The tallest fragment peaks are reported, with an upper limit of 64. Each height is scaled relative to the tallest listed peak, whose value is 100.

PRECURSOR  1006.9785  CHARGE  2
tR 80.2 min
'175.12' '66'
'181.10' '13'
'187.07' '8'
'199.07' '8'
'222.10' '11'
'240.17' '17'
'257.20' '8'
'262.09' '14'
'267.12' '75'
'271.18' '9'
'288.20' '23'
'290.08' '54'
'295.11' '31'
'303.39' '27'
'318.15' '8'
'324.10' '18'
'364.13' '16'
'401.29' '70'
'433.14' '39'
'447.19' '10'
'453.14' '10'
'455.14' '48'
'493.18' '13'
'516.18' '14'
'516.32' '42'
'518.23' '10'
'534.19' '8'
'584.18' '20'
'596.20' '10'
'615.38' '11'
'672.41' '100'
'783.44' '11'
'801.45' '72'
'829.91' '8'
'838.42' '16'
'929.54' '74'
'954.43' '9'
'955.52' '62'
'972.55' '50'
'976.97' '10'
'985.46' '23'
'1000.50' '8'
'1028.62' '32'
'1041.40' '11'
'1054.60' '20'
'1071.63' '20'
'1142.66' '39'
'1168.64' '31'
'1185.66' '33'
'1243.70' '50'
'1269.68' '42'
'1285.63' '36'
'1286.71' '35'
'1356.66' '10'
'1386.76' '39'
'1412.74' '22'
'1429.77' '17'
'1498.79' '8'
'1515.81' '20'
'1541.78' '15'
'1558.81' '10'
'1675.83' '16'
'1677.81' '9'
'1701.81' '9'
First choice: MYC[Carbamidomethyl]EE[Carbamidomethyl]TNVKEGVDLLR (confidence 0.90)
PTMs: carbamidomethylation on C3 and carbamidomethylation on E5
Chemical formula: C84H137N23O30S2
Theoretical neutral mass: 2011.9343 Da
Intensity explained: 57%
Bonds covered: 14 of 15
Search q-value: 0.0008
Measured neutral mass: 2011.942 Da
Order not fixed by the main ion series: M1-Y2
Assignments: 175.12 = y1, 288.20 = y2, 401.29 = y3, 516.32 = y4, 615.38 = y5, 672.41 = y6, 801.45 = y7, 929.54 = y8, 1028.62 = y9, 1142.66 = y10, 1243.70 = y11, 1429.77 = y12, 1558.81 = y13, 295.11 = b2, 455.14 = b3, 584.18 = b4, 271.18 = y2-NH3, 783.44 = y7-H2O, 1412.74 = y12-NH3, 1541.78 = y13-NH3, 1701.81 = y14-NH3, 267.12 = a2, 187.07 = int. EG, 262.09 = int. C[Carbamidomethyl]E-CO, 290.08 = int. C[Carbamidomethyl]E, 324.10 = int. YC[Carbamidomethyl], 453.14 = int. YC[Carbamidomethyl]E

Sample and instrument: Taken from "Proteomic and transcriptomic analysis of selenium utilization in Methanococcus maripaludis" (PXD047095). Source species: Methanococcus maripaludis. Cleaved with trypsin. Acquisition: HCD on Q Exactive.